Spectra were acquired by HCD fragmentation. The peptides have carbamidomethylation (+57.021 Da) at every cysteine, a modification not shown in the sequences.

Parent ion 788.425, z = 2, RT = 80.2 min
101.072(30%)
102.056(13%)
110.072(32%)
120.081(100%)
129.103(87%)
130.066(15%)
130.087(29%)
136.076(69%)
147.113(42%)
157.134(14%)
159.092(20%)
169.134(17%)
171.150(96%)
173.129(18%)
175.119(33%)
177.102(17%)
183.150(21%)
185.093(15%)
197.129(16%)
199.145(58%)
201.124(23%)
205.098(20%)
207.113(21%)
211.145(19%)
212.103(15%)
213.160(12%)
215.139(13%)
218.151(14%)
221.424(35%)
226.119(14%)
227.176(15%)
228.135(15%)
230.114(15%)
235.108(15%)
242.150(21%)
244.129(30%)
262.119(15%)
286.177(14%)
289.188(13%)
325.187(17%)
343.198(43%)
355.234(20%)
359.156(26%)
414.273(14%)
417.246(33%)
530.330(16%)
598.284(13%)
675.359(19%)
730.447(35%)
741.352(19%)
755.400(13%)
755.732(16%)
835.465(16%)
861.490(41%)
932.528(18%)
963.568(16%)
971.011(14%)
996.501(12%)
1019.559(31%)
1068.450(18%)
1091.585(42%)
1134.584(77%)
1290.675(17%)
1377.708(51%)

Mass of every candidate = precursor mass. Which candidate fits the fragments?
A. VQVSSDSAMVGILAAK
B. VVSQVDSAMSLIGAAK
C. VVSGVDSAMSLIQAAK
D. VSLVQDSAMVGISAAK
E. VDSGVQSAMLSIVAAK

C fits best. Matches among the b and y ions: 4 for A, 8 for B, 15 for C, 3 for D and 4 for E.

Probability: 0.99
Peak identities: 171.150 [a2]; 129.103 [y1-H2O]; 1134.584 [y11]; 199.145 [b2]; 1377.708 [y14]; 343.198 [b4]; 147.113 [y1]; 861.490 [y8]; 730.447 [y7]; 417.246 [y4]; 1019.559 [y10]; 244.129 [internal VSG]; 101.072 [Imm-Q]; 130.087 [y1-NH3]; 359.156 [internal SGVD]; 201.124 [y2-NH3]; 355.234 [internal LIQ]; 932.528 [y9]; 1290.675 [y13]; 325.187 [b4-H2O]; 530.330 [y5]; 218.151 [y2]; 286.177 [b3]; 226.119 [internal VSG-H2O]; 289.188 [y3]